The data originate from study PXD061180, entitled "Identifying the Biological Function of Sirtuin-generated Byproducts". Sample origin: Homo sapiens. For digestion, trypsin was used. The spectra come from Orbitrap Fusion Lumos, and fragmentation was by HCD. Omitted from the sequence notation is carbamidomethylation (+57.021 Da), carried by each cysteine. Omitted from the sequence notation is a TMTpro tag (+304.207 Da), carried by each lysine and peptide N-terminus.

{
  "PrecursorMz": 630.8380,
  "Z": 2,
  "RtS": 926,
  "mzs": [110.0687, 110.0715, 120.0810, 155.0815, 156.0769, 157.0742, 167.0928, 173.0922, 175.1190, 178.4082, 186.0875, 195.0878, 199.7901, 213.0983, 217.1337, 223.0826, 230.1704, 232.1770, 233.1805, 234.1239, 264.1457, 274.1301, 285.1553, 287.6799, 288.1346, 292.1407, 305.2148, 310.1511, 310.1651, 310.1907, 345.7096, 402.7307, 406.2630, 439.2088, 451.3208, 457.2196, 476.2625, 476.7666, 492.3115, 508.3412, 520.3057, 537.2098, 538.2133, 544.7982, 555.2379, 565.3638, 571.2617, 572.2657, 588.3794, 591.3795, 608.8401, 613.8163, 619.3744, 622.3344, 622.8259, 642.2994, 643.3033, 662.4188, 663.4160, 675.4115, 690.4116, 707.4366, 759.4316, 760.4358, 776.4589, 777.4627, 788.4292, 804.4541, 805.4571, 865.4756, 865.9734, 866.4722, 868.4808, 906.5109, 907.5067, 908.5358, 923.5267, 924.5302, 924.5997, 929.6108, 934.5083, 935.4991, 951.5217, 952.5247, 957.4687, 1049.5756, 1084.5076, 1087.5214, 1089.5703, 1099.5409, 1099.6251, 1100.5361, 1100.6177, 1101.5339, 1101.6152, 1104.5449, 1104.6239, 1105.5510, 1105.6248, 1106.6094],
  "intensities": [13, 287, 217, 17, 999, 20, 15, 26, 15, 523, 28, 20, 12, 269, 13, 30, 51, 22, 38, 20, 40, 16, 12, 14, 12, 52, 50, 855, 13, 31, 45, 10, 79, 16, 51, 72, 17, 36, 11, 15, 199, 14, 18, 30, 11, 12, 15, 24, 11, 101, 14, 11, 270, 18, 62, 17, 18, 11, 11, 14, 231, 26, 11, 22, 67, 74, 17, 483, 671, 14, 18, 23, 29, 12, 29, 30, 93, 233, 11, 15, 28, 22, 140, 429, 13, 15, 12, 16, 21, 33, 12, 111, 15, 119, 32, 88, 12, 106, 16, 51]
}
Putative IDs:
* TNVANFPGH | 0.99
Chemical formula: C50[13C]7H86N14[15N]2O16 | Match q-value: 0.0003 | Protein's organism: Homo sapiens | Measured neutral mass: 1259.661 Da
Peak labels:
156.0769	y1 +H
213.0983	y2 +G
310.1511	y3 +P
457.2196	y4 +F
571.2617	y5 +N
642.2994	y6 +A
406.2630	b1 +T
520.3057	b2 +N
619.3744	b3 +V
690.4116	b4 +A
804.4541	b5 +N
951.5217	b6 +F
195.0878	y2-H2O
292.1407	y3-H2O
439.2088	y4-H2O
492.3115	a2
591.3795	a3
662.4188	a4
776.4589	a5
923.5267	a6
155.0815	int PG
186.0875	int AN
285.1553	int NVA
110.0715	Imm-H
120.0810	Imm-F
305.2148	cleaved tag